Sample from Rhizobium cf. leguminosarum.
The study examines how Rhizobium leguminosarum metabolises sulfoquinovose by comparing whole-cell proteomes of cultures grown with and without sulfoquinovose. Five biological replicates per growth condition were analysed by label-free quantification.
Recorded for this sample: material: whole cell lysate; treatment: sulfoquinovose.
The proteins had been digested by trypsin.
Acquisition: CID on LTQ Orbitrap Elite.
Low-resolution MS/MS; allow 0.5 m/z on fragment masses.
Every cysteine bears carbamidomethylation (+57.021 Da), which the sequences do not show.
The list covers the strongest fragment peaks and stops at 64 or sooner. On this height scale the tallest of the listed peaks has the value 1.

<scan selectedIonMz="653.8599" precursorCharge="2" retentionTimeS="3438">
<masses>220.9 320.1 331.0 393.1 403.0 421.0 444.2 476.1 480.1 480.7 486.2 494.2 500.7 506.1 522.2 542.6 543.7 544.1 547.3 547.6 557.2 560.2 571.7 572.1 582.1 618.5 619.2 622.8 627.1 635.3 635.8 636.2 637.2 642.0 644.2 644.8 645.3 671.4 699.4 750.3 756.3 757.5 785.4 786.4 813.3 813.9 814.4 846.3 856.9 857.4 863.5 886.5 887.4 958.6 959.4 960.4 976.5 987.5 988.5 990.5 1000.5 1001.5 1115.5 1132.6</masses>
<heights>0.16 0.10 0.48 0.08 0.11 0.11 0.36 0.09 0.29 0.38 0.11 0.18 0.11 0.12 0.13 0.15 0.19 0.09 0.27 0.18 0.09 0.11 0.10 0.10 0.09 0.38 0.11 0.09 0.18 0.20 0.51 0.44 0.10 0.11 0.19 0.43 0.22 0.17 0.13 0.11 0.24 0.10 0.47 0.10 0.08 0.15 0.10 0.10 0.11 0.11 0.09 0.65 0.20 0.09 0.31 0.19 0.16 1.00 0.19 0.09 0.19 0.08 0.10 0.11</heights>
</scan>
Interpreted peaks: y3 +GVR at 331.0, y4 +L at 444.2, y5 +L at 557.2, y6 +N at 671.4, y7 +N at 785.4, y8 +T at 886.5, y9 +T at 987.5, b3 +YGV at 320.1, b4 +T at 421.0, b5 +T at 522.2, b6 +N at 636.2, b7 +N at 750.3, b8 +L at 863.5, b9 +L at 976.5, b11 +GV at 1132.6, b6-NH3 at 619.2, b8-NH3 at 846.3, b9-NH3 at 959.4, b11-NH3 at 1115.5, a4 or y7^2 at 393.1, a5 or y9^2 at 494.2, prec-H2O^2 at 644.8, b6+i at 637.2, y7+i at 786.4, y8+i at 887.4, b9-NH3+i at 960.4, y9+i at 988.5
Candidates, best first:
- YGVTTNNLLGVR	near certain
Modified residues: none
Elemental formula: C57H95N17O18
Calculated monoisotopic mass: 1305.7041 Da
Precursor mass error: +0.9 ppm
Explained intensity: 52%
Bonds covered: 8 of 11
Neutral mass: 1305.705 Da